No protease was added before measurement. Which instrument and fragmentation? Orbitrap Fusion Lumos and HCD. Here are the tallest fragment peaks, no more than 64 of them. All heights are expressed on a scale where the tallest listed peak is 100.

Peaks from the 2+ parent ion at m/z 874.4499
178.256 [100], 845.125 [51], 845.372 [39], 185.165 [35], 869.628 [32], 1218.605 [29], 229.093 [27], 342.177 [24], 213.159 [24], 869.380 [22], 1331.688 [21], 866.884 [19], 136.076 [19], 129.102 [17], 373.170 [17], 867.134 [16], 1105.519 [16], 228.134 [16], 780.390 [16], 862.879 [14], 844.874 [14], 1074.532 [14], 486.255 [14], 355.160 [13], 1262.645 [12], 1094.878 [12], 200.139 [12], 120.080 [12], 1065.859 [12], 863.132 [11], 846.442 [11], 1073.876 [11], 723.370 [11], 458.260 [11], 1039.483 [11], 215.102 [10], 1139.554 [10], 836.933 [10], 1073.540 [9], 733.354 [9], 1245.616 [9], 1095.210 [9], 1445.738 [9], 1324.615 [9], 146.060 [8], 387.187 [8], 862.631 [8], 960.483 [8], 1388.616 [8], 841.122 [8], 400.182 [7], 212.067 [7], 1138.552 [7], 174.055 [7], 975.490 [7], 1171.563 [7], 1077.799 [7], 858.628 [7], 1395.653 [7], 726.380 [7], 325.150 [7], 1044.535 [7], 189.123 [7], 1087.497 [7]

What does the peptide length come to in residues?
Its length is 17 residues.

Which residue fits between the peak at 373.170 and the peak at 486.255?
The observed gap, 113.085, agrees with the residue mass of leucine or isoleucine (L/I), 113.084.

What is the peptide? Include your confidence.
* VDTGIGM[+15.9949]TKADLINNLG (very strong, 99%)

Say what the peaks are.
189.123 = y2+, 1262.645 = y12+, 215.102 = b2+, 373.170 = b4+, 486.255 = b5+, 1105.519 = b11+, 1218.605 = b12+, 1331.688 = b13+, 1445.738 = b14+, 723.370 = b14++, 780.390 = b15++, 836.933 = b16++, 400.182 = y4-NH3+, 1245.616 = y12-NH3+, 355.160 = b4-H2O+, 1087.497 = b11-H2O+, 458.260 = a5+, 228.134 = int. GIG, 342.177 = int. INN, 387.187 = int. DTGI